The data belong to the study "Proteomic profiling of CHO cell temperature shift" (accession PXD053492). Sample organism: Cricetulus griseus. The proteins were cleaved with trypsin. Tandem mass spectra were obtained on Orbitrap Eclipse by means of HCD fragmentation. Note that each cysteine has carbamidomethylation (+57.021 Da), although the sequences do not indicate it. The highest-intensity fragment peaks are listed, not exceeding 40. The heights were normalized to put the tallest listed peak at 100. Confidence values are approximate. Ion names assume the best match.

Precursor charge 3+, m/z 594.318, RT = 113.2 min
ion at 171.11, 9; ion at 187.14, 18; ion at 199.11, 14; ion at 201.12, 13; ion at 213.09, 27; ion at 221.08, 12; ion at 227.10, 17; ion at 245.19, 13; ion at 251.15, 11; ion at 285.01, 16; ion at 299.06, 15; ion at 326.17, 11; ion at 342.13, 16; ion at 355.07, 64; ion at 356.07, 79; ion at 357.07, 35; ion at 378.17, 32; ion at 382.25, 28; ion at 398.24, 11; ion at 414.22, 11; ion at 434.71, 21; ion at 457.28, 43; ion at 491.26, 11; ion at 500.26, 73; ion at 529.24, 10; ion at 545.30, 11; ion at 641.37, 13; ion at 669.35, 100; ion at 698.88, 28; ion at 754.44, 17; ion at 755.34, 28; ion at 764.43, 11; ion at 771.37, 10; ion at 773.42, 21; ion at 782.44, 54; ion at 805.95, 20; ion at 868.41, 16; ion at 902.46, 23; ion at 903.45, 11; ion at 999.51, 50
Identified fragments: 245.19 = y2 +LI, 382.25 = y3 +H, 545.30 = y4 +Y, 773.42 = y6 +DL, 902.46 = y7 +E, 999.51 = y8 +P, 500.26 = y8++, 457.28 = b5, 669.35 = b7 +PD, 782.44 = b8 +L, 491.26 = y8-H2O++, 199.11 = b2-NH3, 764.43 = b8-H2O, 754.44 = a8, 171.11 = int(GL), 213.09 = int(PD), 227.10 = int(PE), 251.15 = int(HL), 326.17 = int(PDL), 342.13 = int(PED), 414.22 = int(LYH), 529.24 = int(DLYH), 755.34 = int(PEDLYH)
Top hit: SKGLAPDLPEDLYHLI
Confidence: 70%
Other possibilities: SKGLAPDIPEDLYHLI (confidence 30%)
Mass alone cannot separate the I and L versions.